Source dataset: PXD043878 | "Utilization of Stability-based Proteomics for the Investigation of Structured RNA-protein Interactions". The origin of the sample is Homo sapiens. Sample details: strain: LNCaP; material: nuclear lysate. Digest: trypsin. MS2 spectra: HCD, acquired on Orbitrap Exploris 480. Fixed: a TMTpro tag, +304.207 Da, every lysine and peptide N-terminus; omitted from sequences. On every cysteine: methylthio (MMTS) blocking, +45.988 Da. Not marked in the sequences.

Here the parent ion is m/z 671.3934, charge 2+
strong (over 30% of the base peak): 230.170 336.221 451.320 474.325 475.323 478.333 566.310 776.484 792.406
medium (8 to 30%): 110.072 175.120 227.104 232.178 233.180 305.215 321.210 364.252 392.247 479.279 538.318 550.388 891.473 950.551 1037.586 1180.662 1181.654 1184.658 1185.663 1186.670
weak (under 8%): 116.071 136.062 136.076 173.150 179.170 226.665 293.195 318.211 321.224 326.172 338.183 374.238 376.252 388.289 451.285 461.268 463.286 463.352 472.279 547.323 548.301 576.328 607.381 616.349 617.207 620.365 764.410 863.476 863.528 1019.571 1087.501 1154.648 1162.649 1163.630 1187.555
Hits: {"SSSPEVK": "95%"}
PTMs: only the fixed ones; Elemental formula: C46[13C]14H102N10[15N]4O19; Calculated monoisotopic mass: 1340.7797 Da; Bond coverage: 5 of 6; Neutral mass: 1340.772 Da; Peptide ends: one end was not made by the enzyme; Residues the ladder does not order: P4-E5
Matched peaks: 305.215: tag ion, 326.172: internal-PEV, 364.252: a1, 392.247: b1, 451.285: a2, 451.320: y1, 461.268: b2-18, 479.279: b2, 538.318: a3, 548.301: b3-18, 550.388: y2, 566.310: b3, 764.410: a5, 776.484: y4, 792.406: b5, 863.476: a6, 891.473: b6, 950.551: y6